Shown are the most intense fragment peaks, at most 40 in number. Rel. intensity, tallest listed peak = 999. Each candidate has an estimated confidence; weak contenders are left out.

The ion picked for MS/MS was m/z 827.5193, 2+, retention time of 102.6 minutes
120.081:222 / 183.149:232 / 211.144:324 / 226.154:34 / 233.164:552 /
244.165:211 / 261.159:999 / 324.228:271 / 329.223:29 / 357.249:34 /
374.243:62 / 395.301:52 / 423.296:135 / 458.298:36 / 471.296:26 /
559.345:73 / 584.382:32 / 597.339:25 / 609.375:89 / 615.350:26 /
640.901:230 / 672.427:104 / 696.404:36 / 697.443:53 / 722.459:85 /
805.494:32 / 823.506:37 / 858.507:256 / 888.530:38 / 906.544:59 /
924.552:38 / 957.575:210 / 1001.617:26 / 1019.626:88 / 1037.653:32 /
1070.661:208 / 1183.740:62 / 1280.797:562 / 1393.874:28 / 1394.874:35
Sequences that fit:
- FLIPLLVWITTLPK - 99%
Modifications: none
Calculated monoisotopic mass: 1653.0269 Da
Mass error: -1.7 ppm
Backbone bonds with an ion: 11 of 13
From protein: Probable ATP-dependent RNA helicase DDX23 (DDX23, Q9BUQ8)
Precursor neutral mass: 1653.024 Da
Order taken from the database: F1-L2, P13-K14
What each peak is:
244.165 y2
357.249 y3
458.298 y4
559.345 y5
672.427 y6
858.507 y7
957.575 y8
1070.661 y9
1183.740 y10
1280.797 y11
640.901 y11^2
1393.874 y12
697.443 y12^2
261.159 b2
374.243 b3
471.296 b4
584.382 b5
226.154 y2-18
233.164 a2
183.149 int IP-28
211.144 int IP
324.228 int LIP
423.296 int PLLV
609.375 int PLLVW
722.459 int PLLVWI
120.081 imm(F)
1394.874 y12 M+1

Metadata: In terms of species, the sample is from Homo sapiens. Recorded for this sample: extract: K-GG peptide immunoprecipitation; dose: 15 mg protein input. Spectra were acquired by HCD fragmentation.